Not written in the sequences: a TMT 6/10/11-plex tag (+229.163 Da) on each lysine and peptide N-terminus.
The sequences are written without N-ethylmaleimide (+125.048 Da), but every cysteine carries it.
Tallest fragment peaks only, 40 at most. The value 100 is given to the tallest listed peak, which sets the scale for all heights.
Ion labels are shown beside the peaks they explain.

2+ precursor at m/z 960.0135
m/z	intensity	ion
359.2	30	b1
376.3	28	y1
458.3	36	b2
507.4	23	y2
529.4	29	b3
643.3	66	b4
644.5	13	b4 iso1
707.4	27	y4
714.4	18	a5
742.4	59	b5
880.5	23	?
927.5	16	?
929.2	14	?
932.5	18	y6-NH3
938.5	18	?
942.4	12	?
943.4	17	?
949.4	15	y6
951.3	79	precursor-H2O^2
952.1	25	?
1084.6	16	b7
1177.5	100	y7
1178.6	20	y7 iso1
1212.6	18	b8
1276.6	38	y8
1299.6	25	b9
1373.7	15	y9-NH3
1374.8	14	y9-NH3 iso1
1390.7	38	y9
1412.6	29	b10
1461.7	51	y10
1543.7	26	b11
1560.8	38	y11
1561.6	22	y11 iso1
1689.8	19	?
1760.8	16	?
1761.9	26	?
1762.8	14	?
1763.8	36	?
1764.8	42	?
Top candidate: EVANVCNQSLMK 99%
Molecular formula: C76[13C]8H141N19[15N]2O25S2; Calculated mass: 1918.0058 Da; Matched intensity: 76%; Backbone bonds with an ion: 11 of 11; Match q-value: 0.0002; Protein: Protein VAC14 homolog (Vac14, Q80WQ2); Species: Mus musculus; Neutral mass: 1918.012 Da; Stretches of unproven order: none

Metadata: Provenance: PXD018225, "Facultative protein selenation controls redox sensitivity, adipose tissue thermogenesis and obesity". The sample comes from Mus musculus. The sample was digested using trypsin. Spectra from LTQ Orbitrap Velos, fragmentation method CID. Fragment tolerance: 0.5 m/z.